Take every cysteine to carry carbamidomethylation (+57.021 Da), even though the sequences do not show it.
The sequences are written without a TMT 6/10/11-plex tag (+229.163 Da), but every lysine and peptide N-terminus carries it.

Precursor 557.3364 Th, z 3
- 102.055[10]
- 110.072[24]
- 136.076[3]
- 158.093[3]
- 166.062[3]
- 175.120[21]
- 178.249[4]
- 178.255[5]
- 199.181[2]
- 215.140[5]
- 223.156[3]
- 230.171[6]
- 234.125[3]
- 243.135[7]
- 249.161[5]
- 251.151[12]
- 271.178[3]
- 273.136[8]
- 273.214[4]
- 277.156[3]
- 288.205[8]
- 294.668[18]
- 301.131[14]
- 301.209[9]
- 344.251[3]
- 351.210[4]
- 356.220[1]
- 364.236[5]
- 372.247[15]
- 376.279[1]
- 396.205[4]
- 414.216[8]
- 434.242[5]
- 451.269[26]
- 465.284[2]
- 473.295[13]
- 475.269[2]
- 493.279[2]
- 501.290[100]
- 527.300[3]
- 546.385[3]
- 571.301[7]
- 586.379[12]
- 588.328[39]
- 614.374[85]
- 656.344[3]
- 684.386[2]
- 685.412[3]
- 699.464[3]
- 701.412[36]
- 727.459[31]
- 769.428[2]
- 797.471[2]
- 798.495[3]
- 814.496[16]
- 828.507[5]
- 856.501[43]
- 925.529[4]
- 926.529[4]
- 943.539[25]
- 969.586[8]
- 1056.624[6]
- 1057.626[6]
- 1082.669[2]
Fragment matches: 175.120 -> y1 | 288.205 -> y2 | 451.269 -> y3 | 588.328 -> y4 | 294.668 -> y4++ | 701.412 -> y5 | 351.210 -> y5++ | 814.496 -> y6 | 943.539 -> y7 | 1056.624 -> y8 | 301.209 -> b1 | 372.247 -> b2 | 501.290 -> b3 | 614.374 -> b4 | 727.459 -> b5 | 856.501 -> b6 | 969.586 -> b7 | 1082.669 -> b8 | 158.093 -> y1-NH3 | 271.178 -> y2-NH3 | 434.242 -> y3-NH3 | 571.301 -> y4-NH3 | 684.386 -> y5-NH3 | 797.471 -> y6-NH3 | 925.529 -> y7-H2O | 273.214 -> a1 | 344.251 -> a2 | 473.295 -> a3 | 586.379 -> a4 | 699.464 -> a5 | 828.507 -> a6 | 215.140 -> int(EI-CO) | 223.156 -> int(LH-CO) | 243.135 -> int(EI) | 249.161 -> int(YL-CO) | 251.151 -> int(LH) | 273.136 -> int(HY-CO) | 277.156 -> int(YL) | 301.131 -> int(HY) | 356.220 -> int(EII) | 364.236 -> int(ILH) | 414.216 -> int(LHY) | 493.279 -> int(EILH) | 527.300 -> int(ILHY) | 102.055 -> immonium E | 110.072 -> immonium H | 136.076 -> immonium Y | 230.171 -> tag ion | 926.529 -> y7-H2O isotope | 1057.626 -> y8 isotope
Putative peptide: AAEIIEILHYLR (confidence 99%)
Mods: only the fixed ones | Elemental formula: C75[13C]4H129N18[15N]O20 | Theoretical neutral mass: 1668.9766 Da | Share of listed intensity explained: 95% | Bonds covered: 11 of 11 | Neutral mass: 1668.987 Da | Termini: one end was not made by the enzyme | Residues whose order the peaks leave open: none

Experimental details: Derived from Desulfitobacterium hafniense DCB-2. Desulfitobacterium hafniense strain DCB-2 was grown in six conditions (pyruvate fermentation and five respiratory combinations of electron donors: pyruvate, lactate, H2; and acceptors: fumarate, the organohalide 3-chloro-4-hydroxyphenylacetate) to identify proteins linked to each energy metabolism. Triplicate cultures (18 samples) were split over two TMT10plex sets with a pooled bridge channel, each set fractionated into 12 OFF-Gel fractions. Recorded for this sample: strain: DCB-2; material: cells; extract: OFF-Gel peptide fraction; fraction: 05. Digestion of the proteins employed trypsin. MS/MS on Orbitrap Fusion Lumos, fragmentation by HCD.